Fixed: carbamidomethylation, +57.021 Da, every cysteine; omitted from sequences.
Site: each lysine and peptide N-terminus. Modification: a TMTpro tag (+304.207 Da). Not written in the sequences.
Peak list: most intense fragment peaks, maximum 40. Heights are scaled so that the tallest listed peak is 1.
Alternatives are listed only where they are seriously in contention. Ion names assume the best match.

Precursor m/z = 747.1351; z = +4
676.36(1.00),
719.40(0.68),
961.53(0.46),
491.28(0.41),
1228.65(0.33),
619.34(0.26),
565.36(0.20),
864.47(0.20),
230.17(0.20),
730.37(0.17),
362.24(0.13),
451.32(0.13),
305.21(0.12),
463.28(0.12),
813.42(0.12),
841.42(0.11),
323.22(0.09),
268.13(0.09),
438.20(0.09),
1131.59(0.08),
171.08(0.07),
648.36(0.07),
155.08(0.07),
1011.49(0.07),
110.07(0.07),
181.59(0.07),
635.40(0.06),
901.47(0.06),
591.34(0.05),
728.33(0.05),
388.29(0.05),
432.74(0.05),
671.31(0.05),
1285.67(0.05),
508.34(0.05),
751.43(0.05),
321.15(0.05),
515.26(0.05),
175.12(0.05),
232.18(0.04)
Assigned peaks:
* 451.32 = y_1 +K
* 508.34 = y_2 +G
* 565.36 = y_3 +G
* 751.43 = y_5 +GE
* 864.47 = y_6 +P(ox)
* 432.74 = y_6++
* 961.53 = y_7 +P
* 1131.59 = y_9 +P(ox)G
* 1228.65 = y_10 +P
* 1285.67 = y_11 +G
* 362.24 = b_1 +G
* 491.28 = b_2 +E
* 619.34 = b_3 +Q
* 676.36 = b_4 +G
* 901.47 = b_7 +APG
* 730.37 = b_5-NH3
* 463.28 = a_2
* 591.34 = a_3
* 648.36 = a_4
* 155.08 = int. PG
* 171.08 = int. P(ox)G
* 268.13 = int. P(ox)GP
* 438.20 = int. P(ox)GPP(ox)G
* 305.21 = cleaved tag
Peptide: GEQGAPGPSGFQGLP(ox)GPP(ox)GPP(ox)GEGGK (confidence 60%)
Observed mass: 2984.511 Da

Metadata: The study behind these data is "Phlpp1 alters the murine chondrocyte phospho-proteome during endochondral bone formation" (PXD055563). The biological material was derived from Mus musculus. Proteins were digested with trypsin. Acquisition was done on Orbitrap Fusion Lumos.